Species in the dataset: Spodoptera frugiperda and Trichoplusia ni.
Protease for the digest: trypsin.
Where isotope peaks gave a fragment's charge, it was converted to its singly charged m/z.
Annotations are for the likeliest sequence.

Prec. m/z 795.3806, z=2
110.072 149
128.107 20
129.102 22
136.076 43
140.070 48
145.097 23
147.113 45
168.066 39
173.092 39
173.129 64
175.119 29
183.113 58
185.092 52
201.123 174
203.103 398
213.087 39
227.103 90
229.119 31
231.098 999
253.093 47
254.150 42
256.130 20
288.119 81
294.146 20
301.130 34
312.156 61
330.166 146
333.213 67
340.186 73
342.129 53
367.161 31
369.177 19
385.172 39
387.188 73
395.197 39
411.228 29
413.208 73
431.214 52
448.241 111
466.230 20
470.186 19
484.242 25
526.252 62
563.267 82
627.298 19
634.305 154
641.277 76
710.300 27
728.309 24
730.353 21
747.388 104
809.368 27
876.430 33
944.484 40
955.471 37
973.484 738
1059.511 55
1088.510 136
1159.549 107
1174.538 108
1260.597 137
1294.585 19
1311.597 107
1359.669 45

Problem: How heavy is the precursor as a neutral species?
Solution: 1588.747 Da, the result of (m/z minus 1.00728) times 2.

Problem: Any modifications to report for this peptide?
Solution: No reportable modification.

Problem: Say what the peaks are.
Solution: y1-H2O+ 129.102, int TA-CO 145.097, y1+ 147.113, int TA 173.092, int VT-CO 173.129, int VT-H2O 183.113, int VT 201.123, a2+ 203.103, b2-H2O+ 213.087, int PE 227.103, int EV 229.119, b2+ 231.098, int TAD 288.119, b3-H2O+ 312.156, b3+ 330.166, y3+ 333.213, int PEI 340.186, int DPE 342.129, int TADP 385.172, int VTAD 387.188, b4+ 431.214, y4+ 448.241, b5-H2O+ 484.242, int PEIAD 526.252, y5+ 563.267, y6+ 634.305, int PEIADD 641.277, y7+ 747.388, y8+ 876.430, y9-H2O+ 955.471, y9+ 973.484, y10+ 1088.510, y11+ 1159.549, y12+ 1260.597, y13+ 1359.669

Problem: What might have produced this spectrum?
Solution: TEVTADPEIADDSVK [99%]

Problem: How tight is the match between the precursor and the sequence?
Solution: The m/z calculates to 795.3807, so the error is -0.1 ppm.

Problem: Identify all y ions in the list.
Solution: y1, y3, y4, y5, y6, y7, y8, y9, y10, y11, y12 and y13.